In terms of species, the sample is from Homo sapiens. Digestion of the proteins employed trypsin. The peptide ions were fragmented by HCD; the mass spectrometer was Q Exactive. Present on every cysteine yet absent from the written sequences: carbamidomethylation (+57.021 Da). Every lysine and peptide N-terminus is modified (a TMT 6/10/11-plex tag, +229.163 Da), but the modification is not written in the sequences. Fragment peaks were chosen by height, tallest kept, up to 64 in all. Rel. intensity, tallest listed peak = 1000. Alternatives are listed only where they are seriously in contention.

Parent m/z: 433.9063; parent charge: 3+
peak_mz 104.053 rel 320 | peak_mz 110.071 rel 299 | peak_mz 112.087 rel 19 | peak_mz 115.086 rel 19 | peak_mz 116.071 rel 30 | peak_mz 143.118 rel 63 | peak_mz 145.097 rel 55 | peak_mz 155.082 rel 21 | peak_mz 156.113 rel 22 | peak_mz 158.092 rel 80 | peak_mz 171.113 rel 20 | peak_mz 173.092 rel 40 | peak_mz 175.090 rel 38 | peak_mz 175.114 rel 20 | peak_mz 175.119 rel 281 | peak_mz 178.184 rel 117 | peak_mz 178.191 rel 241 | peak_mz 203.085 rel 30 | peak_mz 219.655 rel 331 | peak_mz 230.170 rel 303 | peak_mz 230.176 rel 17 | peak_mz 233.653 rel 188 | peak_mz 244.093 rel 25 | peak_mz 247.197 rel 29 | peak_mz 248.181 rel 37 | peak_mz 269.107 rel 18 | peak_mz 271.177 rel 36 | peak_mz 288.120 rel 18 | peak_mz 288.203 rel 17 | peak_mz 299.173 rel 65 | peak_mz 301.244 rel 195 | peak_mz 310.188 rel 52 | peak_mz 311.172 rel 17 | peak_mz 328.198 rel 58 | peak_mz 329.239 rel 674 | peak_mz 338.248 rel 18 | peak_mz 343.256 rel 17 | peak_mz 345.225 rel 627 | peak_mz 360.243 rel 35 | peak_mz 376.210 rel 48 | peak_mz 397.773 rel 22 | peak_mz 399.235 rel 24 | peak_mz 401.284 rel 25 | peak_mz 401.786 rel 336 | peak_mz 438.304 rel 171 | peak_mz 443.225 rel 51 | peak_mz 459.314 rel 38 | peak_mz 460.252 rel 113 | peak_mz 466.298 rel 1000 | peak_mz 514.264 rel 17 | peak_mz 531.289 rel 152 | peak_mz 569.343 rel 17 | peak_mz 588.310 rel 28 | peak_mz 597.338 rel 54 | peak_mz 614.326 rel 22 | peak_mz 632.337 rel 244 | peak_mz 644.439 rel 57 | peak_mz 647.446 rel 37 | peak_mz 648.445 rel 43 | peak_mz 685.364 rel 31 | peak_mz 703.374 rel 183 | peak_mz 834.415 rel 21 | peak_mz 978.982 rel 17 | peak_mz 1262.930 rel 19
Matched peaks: y1+ = 175.119, y2+ = 288.203, y3+ = 345.225, y4+ = 460.252, y5+ = 531.289, y6+ = 632.337, y7+ = 703.374, y8+ = 834.415, b1+ = 329.239, b2+ = 466.298, b2++ = 233.653, b3+ = 597.338, b3++ = 299.173, y1-NH3+ = 158.092, y2-NH3+ = 271.177, y3-NH3+ = 328.198, y4-NH3+ = 443.225, y5-NH3+ = 514.264, y6-H2O+ = 614.326, y7-H2O+ = 685.364, b5-H2O++ = 376.210, a1+ = 301.244, a2+ = 438.304, a3+ = 569.343, GL-CO internal = 143.118, AT-CO internal = 145.097, AT-H2O internal = 155.082, GL internal = 171.113, AT internal = 173.092, MA-CO internal = 175.090, MA internal = 203.085, ADG internal = 244.093, HM internal = 269.107, TAD internal = 288.120, immonium M = 104.053, immonium H = 110.071, immonium R-NH3 = 112.087, whole tag = 230.170
Proposed peptide: VHMATADGLR
Probability: 0.99
Close rivals: -
Mods: only the fixed ones | Matched intensity: 77% | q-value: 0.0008 | Protein match: Neutral alpha-glucosidase AB (GANAB, Q14697) | Protein positions: 579-588 | Organism: Homo sapiens | Measured neutral mass: 1298.697 Da | Cleavage: one end was not made by the enzyme | Residues whose order the peaks leave open: none